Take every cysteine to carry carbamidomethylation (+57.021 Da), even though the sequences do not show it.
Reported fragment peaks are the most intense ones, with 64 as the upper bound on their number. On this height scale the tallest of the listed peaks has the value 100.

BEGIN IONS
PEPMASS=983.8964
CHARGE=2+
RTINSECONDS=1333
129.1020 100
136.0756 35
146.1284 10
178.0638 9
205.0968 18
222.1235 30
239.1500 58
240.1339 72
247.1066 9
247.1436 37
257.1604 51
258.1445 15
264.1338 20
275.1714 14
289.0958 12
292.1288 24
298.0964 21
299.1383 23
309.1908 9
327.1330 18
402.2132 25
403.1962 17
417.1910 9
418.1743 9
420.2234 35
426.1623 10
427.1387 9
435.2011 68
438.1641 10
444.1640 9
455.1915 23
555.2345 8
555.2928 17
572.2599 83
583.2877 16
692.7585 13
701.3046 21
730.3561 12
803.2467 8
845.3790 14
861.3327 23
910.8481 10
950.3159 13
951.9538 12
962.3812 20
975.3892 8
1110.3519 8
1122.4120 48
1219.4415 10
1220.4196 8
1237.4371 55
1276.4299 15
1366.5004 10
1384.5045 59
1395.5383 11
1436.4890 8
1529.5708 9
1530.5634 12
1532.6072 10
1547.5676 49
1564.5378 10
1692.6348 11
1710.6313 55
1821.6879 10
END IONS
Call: KQYYFDCTCEHCQK (prob. 99%)
Share of listed intensity explained: 83%
Backbone bonds with an ion: 12 of 13
From protein: Histone-lysine N-methyltransferase SMYD1 (SMYD1, Q8NB12)
Taxon: Homo sapiens
Stretches of unproven order: K1-Q2
Peak labels: y1-H2O = 129.1020; imm Y = 136.0756; b2-H2O = 239.1500; b2-NH3 = 240.1339; b2 = 257.1604; y2-NH3 = 258.1445; int(QY-CO) = 264.1338; y2 = 275.1714; int(CQ) = 289.0958; int(QY) = 292.1288; int(HC) = 298.0964; int(YY-CO) = 299.1383; int(YY) = 327.1330; b3-H2O = 402.2132; b3-NH3 = 403.1962; y3-H2O = 417.1910; y3-NH3 = 418.1743; b3 = 420.2234; int(YFD) = 426.1623; int(CEH) = 427.1387; y3 = 435.2011; int(QYY) = 455.1915; y4-NH3 = 555.2345; a4 = 555.2928; y4 = 572.2599; b4 = 583.2877; y10^2 = 692.7585; y5 = 701.3046; b5 = 730.3561; b6 = 845.3790; y6 = 861.3327; b13^2 = 910.8481; y7 = 962.3812; p-NH3^2 = 975.3892; y8 = 1122.4120; y9-NH3 = 1220.4196; y9 = 1237.4371; y10-H2O = 1366.5004; y10 = 1384.5045; b10 = 1395.5383; y11-H2O = 1529.5708; y11-H2O iso1 = 1530.5634; y11 = 1547.5676; b12 = 1692.6348; y12 = 1710.6313

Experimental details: Biological source: Homo sapiens. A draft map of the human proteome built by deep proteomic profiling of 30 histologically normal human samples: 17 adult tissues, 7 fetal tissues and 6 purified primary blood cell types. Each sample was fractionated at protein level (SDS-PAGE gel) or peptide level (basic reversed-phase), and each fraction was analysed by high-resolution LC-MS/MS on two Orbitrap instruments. Conditions of this sample: clinical group: histologically normal; time: fetal; material: heart; extract: basic reversed-phase peptide fractionation; method: basic reversed-phase fractionation, LTQ Orbitrap Elite; fraction: 10. The digestion used trypsin. How were the ions fragmented? By HCD.